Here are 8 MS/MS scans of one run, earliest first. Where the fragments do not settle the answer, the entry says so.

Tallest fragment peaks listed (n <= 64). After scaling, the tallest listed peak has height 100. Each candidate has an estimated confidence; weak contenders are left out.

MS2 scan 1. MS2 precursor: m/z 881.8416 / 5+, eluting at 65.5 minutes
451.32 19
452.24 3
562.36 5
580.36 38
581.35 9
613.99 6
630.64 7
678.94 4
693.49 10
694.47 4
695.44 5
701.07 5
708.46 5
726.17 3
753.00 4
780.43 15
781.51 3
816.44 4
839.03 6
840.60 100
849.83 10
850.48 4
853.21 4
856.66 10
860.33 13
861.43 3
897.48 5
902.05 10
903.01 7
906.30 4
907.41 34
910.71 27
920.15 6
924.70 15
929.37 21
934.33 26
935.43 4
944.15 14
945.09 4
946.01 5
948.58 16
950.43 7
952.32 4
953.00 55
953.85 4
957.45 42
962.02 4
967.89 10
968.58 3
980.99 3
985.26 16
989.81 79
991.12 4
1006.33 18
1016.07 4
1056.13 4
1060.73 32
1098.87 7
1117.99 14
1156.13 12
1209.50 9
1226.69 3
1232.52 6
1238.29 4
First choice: [TMTpro]-HFPEAGIHYPDSTTGDGK[TMTpro]PLATDYN[Deamidated]GNC[Carbamidomethyl]SLEK[TMTpro] (prob. 0.85); alternatively [TMTpro]-HFPEAGIHYPDSTTGDGK[TMTpro]PLATDYNGN[Deamidated]C[Carbamidomethyl]SLEK[TMTpro] (prob. 0.10)
Localization is not certain.
Ions assigned for the leading candidate: b18(3+) 840.60, y2 580.36, b24(3+) 1060.73, b20(3+) 910.71, b21(3+) 934.33, b14(2+) 929.37, y1 451.32, b23(3+) or b16-H2O(2+) 1006.33, y22(3+) 985.26, y4 780.43, y14(2+) 944.15, b26(3+) 1117.99, b27(3+) 1156.13, y3 693.49, b22(3+) 967.89, b28(3+) or y8-NH3 1209.50, y2+i 581.35, y2-H2O 562.36, y3+i 694.47, y4+i 781.51, y8 1226.69, y1+i 452.24

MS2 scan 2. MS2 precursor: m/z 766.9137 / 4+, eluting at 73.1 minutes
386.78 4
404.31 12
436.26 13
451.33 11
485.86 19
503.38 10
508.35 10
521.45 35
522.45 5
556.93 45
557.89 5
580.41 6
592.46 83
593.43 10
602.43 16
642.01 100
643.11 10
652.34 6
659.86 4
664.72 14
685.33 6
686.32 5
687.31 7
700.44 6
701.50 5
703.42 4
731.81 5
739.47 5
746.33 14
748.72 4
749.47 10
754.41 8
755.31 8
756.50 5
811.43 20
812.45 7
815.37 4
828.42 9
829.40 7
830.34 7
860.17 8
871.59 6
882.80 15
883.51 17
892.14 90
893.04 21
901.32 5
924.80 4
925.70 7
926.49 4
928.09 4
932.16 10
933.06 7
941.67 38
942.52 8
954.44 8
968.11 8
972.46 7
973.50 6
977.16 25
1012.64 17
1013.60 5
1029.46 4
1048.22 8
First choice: [TMTpro]-PVEAAVVAAAVPSSGSGVGGGGTAGPGTGGLPR (prob. 0.90)
Ions assigned: b11(2+) 642.01, y22(2+) 892.14, b10(2+) 592.46, b9(2+) 556.93, y23(2+) 941.67, y24(2+) 977.16, y9 811.43, y25(2+) 1012.64, a3 602.43, y26(2+) 1048.22, y24-H2O(2+) 968.11, y9+i 812.45, b6 871.59

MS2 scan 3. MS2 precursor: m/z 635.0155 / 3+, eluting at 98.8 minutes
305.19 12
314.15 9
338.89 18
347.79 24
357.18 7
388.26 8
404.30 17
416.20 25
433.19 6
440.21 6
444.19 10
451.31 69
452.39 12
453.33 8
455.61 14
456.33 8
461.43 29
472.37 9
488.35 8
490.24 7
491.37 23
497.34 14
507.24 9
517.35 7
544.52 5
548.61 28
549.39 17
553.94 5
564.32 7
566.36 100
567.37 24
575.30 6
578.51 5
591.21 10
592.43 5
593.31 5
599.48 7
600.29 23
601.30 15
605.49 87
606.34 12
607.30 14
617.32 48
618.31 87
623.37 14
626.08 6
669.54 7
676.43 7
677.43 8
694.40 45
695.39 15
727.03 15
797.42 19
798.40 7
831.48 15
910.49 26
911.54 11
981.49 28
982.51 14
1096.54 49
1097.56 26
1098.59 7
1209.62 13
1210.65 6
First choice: [TMTpro]-VLC[Trioxidation]ELADLQDK[TMTpro] (prob. 0.85)
Ions assigned: y2 566.36, b8(2+) 605.49, y8(2+) 618.31, y1 451.31, b7 1096.54, y3 694.40, b6 981.49, b5 910.49, b7+i 1097.56, y2+i 567.37, y3(2+) 347.79, b6(2+) 491.37, b4 797.42, b1 404.30, b10(2+) 727.03, y3+i 695.39, b6+i 982.51, y6(2+) 497.34, b5(2+) 455.61, b8 1209.62, y1+i 452.39, b5+i 911.54, y6-H2O(2+) 488.35, b4+i 798.40, b9(2+) 669.54, y3-H2O 676.43, b2 517.35, b8+i 1210.65, y7(2+) 553.94

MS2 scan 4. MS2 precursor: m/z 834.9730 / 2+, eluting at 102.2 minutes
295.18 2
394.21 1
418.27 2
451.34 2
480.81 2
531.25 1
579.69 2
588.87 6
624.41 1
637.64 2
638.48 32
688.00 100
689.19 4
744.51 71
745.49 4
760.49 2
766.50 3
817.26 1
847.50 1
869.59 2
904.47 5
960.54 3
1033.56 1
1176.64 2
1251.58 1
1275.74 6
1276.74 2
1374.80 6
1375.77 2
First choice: [TMTpro]-ISVDQITDVVLY (prob. 0.90)
Ions assigned: b9 1275.74, b10 1374.80, b6 960.54, b1 418.27, b10+i 1375.77, b8 1176.64, y2 295.18, b9+i 1276.74, y3 394.21, b5 847.50

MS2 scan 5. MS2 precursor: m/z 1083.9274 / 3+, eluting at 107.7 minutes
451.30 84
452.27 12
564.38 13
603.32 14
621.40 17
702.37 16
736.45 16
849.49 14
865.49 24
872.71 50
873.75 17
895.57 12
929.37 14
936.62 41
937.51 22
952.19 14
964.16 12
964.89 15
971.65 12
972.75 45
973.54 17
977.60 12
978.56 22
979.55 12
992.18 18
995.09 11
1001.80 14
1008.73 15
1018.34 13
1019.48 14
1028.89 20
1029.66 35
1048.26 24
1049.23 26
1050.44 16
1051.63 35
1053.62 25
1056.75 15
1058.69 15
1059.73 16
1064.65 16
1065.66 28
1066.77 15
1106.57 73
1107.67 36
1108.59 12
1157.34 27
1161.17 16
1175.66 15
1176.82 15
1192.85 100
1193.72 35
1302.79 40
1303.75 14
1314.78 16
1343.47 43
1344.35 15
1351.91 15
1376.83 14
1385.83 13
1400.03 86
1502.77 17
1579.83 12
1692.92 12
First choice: [TMTpro]-LANVFEQPVAEQIEAIQQAEDGLK[TMTpro] with an M+1 precursor (prob. 0.99)
Ions assigned: b19(2+) 1192.85, b23(2+) 1400.03, y1 451.30, b7 1106.57, b13(2+) 872.71, b15(2+) 972.75, b22(2+) 1343.47, y6 936.62, b9 1302.79, b7+i 1107.67, b18(2+) 1157.34, y5 865.49, b6 978.56, y6+i 937.51, b11 1502.77, y3 621.40, y4 736.45, b21(2+) or y21-H2O(2+) 1314.78, y7 1064.65, b4 702.37, y8-NH3 or a8 1175.66, b9+i 1303.75, b5 849.49, y10 1376.83, b3 or y3-H2O 603.32, y2 564.38, y1+i 452.27, b6+i 979.55

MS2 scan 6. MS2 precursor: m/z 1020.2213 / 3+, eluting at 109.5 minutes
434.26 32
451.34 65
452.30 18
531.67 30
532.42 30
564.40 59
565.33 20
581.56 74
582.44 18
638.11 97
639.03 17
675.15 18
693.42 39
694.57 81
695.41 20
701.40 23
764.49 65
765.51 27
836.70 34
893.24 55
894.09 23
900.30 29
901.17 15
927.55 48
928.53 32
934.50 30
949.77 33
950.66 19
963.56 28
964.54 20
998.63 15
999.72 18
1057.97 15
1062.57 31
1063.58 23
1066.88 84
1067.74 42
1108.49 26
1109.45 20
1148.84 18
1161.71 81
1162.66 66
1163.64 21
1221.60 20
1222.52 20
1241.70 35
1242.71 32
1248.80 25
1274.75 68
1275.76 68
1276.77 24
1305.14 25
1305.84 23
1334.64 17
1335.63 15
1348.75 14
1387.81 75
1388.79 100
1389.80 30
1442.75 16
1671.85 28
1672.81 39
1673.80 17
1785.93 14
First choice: [TMTpro]-EPGLFDVVIIN[Deamidated]DSLDQAYAELK[TMTpro] (prob. 0.60); alternatively [TMTpro]-EPGLFDVVIINDSLDQ[Deamidated]AYAELK[TMTpro] (prob. 0.20)
Localization is not certain.
Ions assigned for the leading candidate: b17(2+) 1066.88, b8 1161.71, b10(2+) 694.57, b10 1387.81, b9 1274.75, b9+i 1275.76, b8+i 1162.66, y1 451.34, y4 764.49, y2 564.40, y13(2+) 893.24, y5 927.55, y3 693.42, y8 1241.70, y12(2+) 836.70, y14(2+) 949.77, b1 434.26, y5+i 928.53, y8+i 1242.71, b7 1062.57, b6 963.56, y12 1671.85, y4+i 765.51, b21(2+) 1305.14, b7+i 1063.58, b4 701.40, b6+i 964.54, y2+i 565.33, y1+i 452.30, y6 998.63

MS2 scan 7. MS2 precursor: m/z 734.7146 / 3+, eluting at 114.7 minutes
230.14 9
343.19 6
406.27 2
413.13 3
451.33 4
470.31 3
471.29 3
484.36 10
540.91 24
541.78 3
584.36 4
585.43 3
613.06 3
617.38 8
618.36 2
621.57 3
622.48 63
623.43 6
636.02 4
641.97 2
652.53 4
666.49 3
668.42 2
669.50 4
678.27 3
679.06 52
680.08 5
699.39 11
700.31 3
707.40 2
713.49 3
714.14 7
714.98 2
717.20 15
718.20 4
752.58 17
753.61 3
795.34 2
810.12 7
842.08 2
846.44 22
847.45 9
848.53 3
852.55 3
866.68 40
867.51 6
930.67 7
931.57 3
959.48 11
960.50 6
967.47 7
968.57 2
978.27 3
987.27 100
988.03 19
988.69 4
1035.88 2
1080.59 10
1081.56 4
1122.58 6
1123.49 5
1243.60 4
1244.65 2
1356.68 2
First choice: [TMTpro]-TPYEDGLYLFDIQLPN (prob. 0.90)
Ions assigned: b14(2+) 987.27, b8(2+) 622.48, b9(2+) 679.06, b12(2+) 866.68, b7(2+) 540.91, y7 846.44, b10(2+) 752.58, y6 699.39, y8 959.48, b6(2+) 484.36, b7 1080.59, y2 230.14, y7+i 847.45, b6 967.47, b11(2+) 810.12, b13(2+) 930.67, y8+i 960.50, y9 1122.58, y3 343.19, y9+i 1123.49, y5 584.36, b7+i 1081.56, b8 1243.60, y6+i 700.31, b3 666.49, b4 795.34, b6+i 968.57, b8+i 1244.65, b1 406.27, b9 1356.68

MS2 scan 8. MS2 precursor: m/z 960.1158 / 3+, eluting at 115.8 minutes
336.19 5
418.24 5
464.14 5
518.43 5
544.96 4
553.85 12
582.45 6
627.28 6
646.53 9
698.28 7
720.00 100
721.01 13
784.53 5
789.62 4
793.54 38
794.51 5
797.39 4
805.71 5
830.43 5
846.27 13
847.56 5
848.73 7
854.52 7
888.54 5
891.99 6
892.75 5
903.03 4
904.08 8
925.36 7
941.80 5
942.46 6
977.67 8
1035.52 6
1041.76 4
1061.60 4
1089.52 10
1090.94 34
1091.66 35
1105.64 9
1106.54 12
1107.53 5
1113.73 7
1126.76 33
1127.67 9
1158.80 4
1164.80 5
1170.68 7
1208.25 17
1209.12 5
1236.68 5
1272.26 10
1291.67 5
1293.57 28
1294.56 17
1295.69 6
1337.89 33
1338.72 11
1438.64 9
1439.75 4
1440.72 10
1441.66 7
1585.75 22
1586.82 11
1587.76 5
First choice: [TMTpro]-LSGGDDDAAGQFFPEAAQVAYQMW (prob. 0.90)
Ions assigned: b12(2+) 720.00, b13(2+) 793.54, b19(2+) 1090.94, b23(2+) 1337.89, b20(2+) 1126.76, y11 1293.57, b13 1585.75, y11+i 1294.56, b21(2+) 1208.25, b9 1106.54, b9(2+) 553.85, b13+i 1586.82, b9-NH3 1089.52, b22(2+) 1272.26, y12 1440.72, b12 1438.64, b11(2+) 646.53, b17(2+) 977.67, y7 925.36, y12+i 1441.66, y5 698.28, y4 627.28, b8 1035.52, b11 1291.67, b9+i 1107.53, y3 464.14, b1 418.24, y2 336.19, b13-H2O(2+) 784.53, b12+i 1439.75, y6 797.39

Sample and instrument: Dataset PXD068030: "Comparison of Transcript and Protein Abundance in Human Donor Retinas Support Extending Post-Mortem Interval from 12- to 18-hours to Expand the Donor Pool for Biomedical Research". The sample was taken from Homo sapiens. Recorded for this sample: material: retina (macular punch inferior to fovea); mixed in multiplex: post-mortem interval 12 h and 18 h, 7 donors; fraction: high pH fraction 26% acetonitrile. The peptides come from proteins digested with trypsin. Run on Orbitrap Eclipse, fragmented with CID. Fragment m/z values are accurate only to about 0.5.